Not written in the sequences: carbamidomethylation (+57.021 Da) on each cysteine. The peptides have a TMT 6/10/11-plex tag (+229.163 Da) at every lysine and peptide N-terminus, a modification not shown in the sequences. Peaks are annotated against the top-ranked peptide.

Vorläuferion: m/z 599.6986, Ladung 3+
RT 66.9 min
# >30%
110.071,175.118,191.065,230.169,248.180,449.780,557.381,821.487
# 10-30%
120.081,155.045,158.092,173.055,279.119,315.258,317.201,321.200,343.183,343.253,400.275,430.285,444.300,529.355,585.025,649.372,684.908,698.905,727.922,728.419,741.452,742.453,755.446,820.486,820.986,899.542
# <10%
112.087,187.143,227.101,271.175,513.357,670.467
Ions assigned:
175.12 → y1
742.45 → y7
449.78 → y8 2+
727.92 → y13 2+
343.25 → b1
444.30 → b2
557.38 → b3
670.47 → b4
899.54 → b6
649.37 → b10 2+
698.91 → b11 2+
755.45 → b12 2+
158.09 → y1-NH3
271.18 → y2-NH3
315.26 → a1
112.09 → imm R-NH3
230.17 → whole tag
728.42 → y13 2+ 13C
Suggested sequence: LTILNDRGQGVLIR
Estimated probability: 99%
Elemental formula: C76[13C]4H142N23[15N]O22
Precursor mass error: -5.3 ppm
Bonds covered: 10 of 13
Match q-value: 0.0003
Protein's organism: Mus musculus
Precursor neutral mass: 1796.074 Da
Stretches of unproven order: N5-D6, G8-G10

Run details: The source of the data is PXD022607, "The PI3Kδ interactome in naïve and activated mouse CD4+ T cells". The sample originates from Mus musculus. Conditions of this sample: material: CD4+ T cell blasts; extract: streptavidin affinity purification; mixed: p110δ-AviTag vs control pull-down, unstimulated vs TCR-stimulated. Cleaved with trypsin. For these measurements the instrument was Q Exactive Plus and fragmentation was done by HCD.